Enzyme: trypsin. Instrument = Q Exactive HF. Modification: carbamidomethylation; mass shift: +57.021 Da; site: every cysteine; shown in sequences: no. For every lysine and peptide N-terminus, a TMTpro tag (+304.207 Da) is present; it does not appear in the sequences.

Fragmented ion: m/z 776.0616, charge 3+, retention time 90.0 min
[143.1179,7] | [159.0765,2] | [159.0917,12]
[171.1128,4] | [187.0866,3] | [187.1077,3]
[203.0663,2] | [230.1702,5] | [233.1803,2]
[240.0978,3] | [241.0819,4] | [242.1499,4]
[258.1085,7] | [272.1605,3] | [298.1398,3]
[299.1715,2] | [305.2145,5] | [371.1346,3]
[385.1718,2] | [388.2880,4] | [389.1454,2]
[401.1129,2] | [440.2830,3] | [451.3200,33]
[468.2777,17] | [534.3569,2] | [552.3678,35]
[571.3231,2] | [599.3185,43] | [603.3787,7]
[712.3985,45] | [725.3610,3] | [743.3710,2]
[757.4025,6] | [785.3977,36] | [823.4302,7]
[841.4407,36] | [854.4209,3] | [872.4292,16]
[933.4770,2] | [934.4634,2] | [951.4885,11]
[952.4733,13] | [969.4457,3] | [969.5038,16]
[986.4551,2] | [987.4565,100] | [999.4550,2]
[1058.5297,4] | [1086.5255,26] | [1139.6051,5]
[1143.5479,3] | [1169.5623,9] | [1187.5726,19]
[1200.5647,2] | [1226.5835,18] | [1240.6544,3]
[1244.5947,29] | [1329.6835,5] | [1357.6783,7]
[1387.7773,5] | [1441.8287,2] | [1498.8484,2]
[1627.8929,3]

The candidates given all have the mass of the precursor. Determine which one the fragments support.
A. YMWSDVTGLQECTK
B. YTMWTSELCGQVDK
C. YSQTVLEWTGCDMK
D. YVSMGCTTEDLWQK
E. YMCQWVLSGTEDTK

A, sequence YMWSDVTGLQECTK. The b and y ion matches total 16 for A, 2 for B, 2 for C, 2 for D and 4 for E.

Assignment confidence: 0.99
What each peak is: 143.1179 int. GL-CO; 159.0765 int. TG; 159.0917 imm(W); 171.1128 int. GL; 203.0663 int. SD; 240.0978 int. QE-H2O; 242.1499 int. LQ; 258.1085 int. QE; 272.1605 int. TGL; 299.1715 int. GLQ; 305.2145 cleaved tag; 371.1346 int. WSD-H2O; 389.1454 int. WSD; 440.2830 a1+; 451.3200 y1+; 468.2777 b1+; 534.3569 y2-H2O+; 552.3678 y2+; 571.3231 a2+; 599.3185 b2+; 712.3985 y3+; 757.4025 a3+; 785.3977 b3+; 823.4302 y4-H2O+; 841.4407 y4+; 854.4209 b4-H2O+; 872.4292 b4+; 951.4885 y5-H2O+; 952.4733 y5-NH3+; 969.4457 b5-H2O+; 969.5038 y5+; 987.4565 b5+; 1058.5297 a6+; 1086.5255 b6+; 1139.6051 y7+; 1169.5623 b7-H2O+; 1187.5726 b7+; 1226.5835 b8-H2O+; 1240.6544 y8+; 1244.5947 b8+; 1329.6835 a9+; 1357.6783 b9+